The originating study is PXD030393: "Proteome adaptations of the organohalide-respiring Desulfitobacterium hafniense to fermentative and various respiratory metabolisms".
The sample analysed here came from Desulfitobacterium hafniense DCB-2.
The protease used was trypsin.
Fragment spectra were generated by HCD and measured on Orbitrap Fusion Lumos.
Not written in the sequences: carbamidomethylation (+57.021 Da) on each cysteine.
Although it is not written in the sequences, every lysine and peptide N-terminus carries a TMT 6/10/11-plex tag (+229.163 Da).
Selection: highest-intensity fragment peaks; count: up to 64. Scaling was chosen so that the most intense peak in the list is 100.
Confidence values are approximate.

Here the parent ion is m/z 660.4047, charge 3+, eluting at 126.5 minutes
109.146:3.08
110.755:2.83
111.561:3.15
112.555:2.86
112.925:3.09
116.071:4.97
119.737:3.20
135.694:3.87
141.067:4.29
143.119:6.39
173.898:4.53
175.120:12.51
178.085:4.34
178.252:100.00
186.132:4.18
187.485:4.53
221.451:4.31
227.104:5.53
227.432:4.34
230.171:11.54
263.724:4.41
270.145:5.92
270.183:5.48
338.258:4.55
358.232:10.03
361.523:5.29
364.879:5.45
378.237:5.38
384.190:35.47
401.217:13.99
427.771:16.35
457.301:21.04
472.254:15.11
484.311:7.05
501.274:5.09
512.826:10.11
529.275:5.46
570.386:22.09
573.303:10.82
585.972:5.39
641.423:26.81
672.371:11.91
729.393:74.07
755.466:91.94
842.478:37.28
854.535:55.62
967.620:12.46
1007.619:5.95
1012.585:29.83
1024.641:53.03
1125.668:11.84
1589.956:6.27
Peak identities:
ion	m/z
y1+	175.120
int. PE	227.104
whole tag	230.171
int. TAP	270.145
int. VLG	270.183
b1+	358.232
y3-NH3+	384.190
y3+	401.217
b2+	457.301
y4+	472.254
b3+	570.386
y5+	573.303
b4+	641.423
y6+	672.371
y7+	729.393
b5+	755.466
y8+	842.478
b6+	854.535
b7+	967.620
b8-NH3+	1007.619
y10+	1012.585
b8+	1024.641
y11+	1125.668
Match: QVLANVLGILGVTAPER
Probability correct: 0.99
Next best: -
Modified residues: only the fixed ones
Calculated monoisotopic mass: 1978.1778 Da
Measured neutral mass: 1978.192 Da